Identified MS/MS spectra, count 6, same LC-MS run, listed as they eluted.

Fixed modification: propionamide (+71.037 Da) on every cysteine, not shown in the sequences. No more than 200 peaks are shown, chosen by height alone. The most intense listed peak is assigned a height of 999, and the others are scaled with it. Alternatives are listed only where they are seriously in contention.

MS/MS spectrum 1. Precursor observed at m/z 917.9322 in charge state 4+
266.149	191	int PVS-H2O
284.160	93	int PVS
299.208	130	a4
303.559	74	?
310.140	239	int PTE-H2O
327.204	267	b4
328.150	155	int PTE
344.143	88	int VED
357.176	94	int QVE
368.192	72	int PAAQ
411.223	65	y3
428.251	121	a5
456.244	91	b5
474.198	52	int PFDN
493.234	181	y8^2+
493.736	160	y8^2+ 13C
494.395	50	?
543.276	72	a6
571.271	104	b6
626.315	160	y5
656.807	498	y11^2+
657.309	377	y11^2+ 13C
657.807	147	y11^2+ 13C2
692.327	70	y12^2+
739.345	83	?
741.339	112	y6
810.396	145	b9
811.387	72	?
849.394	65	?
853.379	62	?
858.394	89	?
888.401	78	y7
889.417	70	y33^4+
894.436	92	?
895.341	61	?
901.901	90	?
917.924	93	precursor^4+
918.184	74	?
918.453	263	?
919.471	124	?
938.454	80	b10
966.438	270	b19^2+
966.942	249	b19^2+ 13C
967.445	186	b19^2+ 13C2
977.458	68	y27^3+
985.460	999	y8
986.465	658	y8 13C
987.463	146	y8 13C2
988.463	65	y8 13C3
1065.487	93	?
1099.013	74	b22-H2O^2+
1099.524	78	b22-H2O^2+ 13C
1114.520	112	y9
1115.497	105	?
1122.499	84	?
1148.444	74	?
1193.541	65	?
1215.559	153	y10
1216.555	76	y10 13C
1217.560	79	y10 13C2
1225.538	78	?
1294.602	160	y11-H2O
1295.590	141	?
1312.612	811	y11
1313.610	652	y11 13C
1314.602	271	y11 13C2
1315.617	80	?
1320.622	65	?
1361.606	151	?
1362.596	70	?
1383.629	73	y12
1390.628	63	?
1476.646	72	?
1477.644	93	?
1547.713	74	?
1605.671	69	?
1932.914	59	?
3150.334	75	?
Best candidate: GGIVEDPAAQVEGQDHAQEPVSAAPTEPFDNTTYK, probability 0.90
Intensity explained: 77% | From protein: NADH:ubiquinone oxidoreductase subunit V3 (NDUFV3, A0A3Q1N7L1) | Position in protein: 442-476

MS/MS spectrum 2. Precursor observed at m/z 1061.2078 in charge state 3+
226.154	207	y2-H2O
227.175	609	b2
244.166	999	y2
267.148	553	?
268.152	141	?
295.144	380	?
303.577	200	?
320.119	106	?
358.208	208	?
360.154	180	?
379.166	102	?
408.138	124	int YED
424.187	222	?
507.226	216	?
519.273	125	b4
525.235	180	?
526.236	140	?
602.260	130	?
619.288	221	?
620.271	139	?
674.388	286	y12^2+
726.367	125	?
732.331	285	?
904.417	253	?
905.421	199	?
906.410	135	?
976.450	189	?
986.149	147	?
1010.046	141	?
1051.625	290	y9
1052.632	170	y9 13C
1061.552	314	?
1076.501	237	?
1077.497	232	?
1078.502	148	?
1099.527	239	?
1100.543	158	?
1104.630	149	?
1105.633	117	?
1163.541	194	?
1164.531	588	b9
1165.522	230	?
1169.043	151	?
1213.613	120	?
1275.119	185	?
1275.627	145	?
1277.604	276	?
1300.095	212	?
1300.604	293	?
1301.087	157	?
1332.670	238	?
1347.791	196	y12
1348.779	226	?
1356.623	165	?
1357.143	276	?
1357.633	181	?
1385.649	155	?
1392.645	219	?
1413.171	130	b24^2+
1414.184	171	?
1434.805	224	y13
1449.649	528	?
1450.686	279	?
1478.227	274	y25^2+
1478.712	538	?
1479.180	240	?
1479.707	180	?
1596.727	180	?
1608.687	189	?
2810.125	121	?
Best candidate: IIYEDDQCLAFHDISPQAPTHFLVIPK, probability 0.90
Intensity explained: 26%

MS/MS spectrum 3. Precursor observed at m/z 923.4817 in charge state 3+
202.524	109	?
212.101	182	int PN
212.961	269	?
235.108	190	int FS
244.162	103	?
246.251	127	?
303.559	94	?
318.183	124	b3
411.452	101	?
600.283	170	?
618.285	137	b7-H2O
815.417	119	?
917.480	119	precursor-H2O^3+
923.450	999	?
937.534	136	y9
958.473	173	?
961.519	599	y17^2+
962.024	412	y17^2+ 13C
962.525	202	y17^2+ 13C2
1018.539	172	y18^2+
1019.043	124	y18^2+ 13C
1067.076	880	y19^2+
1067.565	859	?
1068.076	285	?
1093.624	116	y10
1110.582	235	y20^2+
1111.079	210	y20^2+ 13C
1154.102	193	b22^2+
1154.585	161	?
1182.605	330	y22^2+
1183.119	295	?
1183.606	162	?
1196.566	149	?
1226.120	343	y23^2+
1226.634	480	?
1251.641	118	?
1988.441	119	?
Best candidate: GLFSGSSPNPFLEDVQRPPAPLVTDK, probability 0.90
Intensity explained: 49% | From protein: All-trans-retinol 13,14-reductase (RETSAT, E1BDK9) | Position in protein: 22-47

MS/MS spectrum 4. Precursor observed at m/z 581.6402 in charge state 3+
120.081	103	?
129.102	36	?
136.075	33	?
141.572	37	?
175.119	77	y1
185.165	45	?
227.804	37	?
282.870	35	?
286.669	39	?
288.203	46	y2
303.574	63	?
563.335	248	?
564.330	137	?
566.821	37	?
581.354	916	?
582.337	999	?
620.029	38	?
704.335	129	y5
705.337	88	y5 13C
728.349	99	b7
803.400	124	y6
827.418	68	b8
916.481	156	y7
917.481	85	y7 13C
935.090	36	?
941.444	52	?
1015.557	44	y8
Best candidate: VQSDGQLVLVDDWIR, probability 0.90
Intensity explained: 24% | From protein: ATP-dependent RNA helicase A (DHX9, Q28141) | Position in protein: 1072-1086

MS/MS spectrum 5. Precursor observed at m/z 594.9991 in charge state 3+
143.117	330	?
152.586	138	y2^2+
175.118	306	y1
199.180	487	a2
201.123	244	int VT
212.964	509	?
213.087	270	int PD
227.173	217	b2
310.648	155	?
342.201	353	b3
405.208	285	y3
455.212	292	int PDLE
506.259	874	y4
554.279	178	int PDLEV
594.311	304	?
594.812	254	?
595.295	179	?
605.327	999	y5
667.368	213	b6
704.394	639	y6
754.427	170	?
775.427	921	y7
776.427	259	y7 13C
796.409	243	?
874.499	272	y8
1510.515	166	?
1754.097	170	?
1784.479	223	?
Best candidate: LLDIPDLEVAVVTTER, probability 0.99
Intensity explained: 72% | From protein: Phosphopantothenoylcysteine decarboxylase (PPCDC, A0A3Q1MNK4) | Position in protein: 56-71

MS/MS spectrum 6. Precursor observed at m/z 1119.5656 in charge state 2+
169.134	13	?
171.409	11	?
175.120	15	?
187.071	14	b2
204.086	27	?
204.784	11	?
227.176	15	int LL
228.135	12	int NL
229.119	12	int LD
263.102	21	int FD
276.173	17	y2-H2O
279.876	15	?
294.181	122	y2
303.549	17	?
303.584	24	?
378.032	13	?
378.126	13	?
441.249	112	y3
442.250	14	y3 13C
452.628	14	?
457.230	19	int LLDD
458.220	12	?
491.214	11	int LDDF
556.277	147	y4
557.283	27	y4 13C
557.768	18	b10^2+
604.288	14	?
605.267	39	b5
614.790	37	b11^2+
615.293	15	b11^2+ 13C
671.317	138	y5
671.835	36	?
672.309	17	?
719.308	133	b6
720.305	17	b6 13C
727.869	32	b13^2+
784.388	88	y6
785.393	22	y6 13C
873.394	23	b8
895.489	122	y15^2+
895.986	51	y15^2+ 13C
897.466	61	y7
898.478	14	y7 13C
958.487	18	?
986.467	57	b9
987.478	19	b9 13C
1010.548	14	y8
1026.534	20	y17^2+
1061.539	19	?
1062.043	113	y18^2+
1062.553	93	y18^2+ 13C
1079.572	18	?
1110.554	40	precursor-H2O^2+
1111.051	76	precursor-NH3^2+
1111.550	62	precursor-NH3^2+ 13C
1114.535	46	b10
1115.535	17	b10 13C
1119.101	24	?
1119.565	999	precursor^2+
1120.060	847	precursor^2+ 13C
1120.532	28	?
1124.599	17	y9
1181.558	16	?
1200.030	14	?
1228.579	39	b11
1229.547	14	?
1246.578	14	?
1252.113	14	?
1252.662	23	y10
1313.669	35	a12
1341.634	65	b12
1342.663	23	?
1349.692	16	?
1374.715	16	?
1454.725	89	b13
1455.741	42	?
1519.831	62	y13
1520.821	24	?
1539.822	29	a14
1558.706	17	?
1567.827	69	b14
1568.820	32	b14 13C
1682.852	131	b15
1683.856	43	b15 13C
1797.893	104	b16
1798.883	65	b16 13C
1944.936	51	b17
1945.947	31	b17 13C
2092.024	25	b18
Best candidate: DAFDRNPGLQNLLLDDFFK, probability 0.99
Intensity explained: 89% | From protein: 6-phosphogluconate dehydrogenase, decarboxylating (PGD, A0A3S5ZPM3) | Position in protein: 454-472

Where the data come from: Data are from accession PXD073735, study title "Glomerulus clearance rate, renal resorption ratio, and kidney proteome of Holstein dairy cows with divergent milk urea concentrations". The specimen is from Bos taurus. The proteins were cleaved with trypsin. Data acquired on Q Exactive HF.